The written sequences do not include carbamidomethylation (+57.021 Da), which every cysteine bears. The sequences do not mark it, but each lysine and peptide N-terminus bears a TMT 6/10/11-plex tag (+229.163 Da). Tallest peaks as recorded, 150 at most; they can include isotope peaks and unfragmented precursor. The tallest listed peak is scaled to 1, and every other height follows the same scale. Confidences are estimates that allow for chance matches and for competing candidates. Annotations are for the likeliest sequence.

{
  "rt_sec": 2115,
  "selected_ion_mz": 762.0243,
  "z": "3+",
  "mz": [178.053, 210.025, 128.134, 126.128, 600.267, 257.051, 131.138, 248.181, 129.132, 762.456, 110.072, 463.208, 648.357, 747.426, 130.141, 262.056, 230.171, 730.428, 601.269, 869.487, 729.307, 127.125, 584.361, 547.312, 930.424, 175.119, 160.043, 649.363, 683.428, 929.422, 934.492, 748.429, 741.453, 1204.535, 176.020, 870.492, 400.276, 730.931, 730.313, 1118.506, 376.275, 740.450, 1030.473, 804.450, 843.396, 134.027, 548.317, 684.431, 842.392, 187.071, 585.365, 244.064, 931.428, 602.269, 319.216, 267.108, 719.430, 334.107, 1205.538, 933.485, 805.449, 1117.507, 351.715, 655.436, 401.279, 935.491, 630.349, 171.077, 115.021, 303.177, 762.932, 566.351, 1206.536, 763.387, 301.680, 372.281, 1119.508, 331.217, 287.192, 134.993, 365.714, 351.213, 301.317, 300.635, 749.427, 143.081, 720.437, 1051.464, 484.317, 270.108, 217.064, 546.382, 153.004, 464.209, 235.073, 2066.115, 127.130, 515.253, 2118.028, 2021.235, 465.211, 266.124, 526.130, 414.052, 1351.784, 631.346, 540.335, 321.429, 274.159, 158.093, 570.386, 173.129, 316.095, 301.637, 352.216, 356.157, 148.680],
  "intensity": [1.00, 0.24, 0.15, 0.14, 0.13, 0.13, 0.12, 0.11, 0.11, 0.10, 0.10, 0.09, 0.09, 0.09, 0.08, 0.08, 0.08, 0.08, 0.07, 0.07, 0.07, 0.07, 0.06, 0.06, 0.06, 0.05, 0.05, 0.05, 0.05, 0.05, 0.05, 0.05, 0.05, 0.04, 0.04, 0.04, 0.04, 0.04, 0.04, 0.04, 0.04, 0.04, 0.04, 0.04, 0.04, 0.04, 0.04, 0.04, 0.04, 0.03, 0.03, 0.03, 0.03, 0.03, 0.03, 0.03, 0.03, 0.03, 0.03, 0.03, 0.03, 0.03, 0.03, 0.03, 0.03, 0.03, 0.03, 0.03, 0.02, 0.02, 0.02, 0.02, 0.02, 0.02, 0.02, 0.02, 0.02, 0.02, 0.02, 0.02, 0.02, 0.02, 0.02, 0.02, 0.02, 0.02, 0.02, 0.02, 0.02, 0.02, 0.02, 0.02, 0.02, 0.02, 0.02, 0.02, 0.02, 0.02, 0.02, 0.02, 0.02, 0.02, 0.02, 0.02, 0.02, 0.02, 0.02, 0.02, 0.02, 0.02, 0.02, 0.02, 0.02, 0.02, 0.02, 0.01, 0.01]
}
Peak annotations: y1+ at 175.119, y2+ at 303.177, y3+ at 463.208, y4+ at 600.267, y4++ at 300.635, y5+ at 729.307, y6+ at 842.392, y7+ at 929.422, y8+ at 1030.473, y9+ at 1117.507, y10+ at 1204.535, b1+ at 287.192, b2+ at 400.276, b3+ at 547.312, b4+ at 648.357, b5+ at 747.426, b6+ at 804.450, b7+ at 933.485, y1-NH3+ at 158.093, y5-H2O++ at 356.157, b4-CH4SO+ at 584.361, b4-H2O+ at 630.349, b5-CH4SO+ at 683.428, b6-CH4SO+ at 740.450, b7-CH4SO+ at 869.487, a2+ at 372.281, a5+ at 719.430, int GEM(ox)-H2O at 316.095, int GEM(ox) at 334.107, imm(H) at 110.072, tag ion at 230.171, tag reporter at 126.128, tag reporter at 127.125, tag reporter at 127.130, tag reporter at 128.134, tag reporter at 129.132, tag reporter at 130.141, tag reporter at 131.138, y3+ M+1 at 464.209, b3+ M+1 at 548.317, b4-CH4SO+ M+1 at 585.365, y4+ M+1 at 601.269, y4+ M+2 at 602.269, b4+ M+1 at 649.363, b5-CH4SO+ M+1 at 684.431, a5+ M+1 at 720.437, y5+ M+1 at 730.313, b5+ M+1 at 748.429, b5+ M+2 at 749.427, b6+ M+1 at 805.449, y6+ M+1 at 843.396, b7-CH4SO+ M+1 at 870.492, y10+ M+1 at 1205.538, y10+ M+2 at 1206.536
Match: GLM(ox)TVGEM(ox)SSTSLEHCQR (confident, 99%)
Modifications: oxidation on M3 and oxidation on M8 | Monoisotopic mass: 2283.0496 Da | Explained intensity: 47% | Bond coverage: 17 of 17

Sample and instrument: Protein digestion was performed with trypsin.